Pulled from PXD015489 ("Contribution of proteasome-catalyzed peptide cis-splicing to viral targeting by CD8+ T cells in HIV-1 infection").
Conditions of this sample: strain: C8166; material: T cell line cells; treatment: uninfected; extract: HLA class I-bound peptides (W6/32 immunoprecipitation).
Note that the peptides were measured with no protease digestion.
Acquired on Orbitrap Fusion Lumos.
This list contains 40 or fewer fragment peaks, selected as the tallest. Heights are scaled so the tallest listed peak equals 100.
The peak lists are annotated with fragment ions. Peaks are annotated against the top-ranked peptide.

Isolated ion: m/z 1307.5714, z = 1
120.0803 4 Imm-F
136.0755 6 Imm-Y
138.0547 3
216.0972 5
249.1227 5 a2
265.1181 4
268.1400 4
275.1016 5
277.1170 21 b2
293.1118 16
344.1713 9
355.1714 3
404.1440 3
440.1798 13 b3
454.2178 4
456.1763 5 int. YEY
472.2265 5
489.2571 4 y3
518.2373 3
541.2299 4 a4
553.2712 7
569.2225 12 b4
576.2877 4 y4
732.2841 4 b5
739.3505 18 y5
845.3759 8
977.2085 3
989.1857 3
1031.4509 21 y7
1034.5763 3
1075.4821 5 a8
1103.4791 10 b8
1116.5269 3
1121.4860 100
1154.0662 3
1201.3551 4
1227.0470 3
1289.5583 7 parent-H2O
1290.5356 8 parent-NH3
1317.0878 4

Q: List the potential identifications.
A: FEYEYSQRW, probability 99%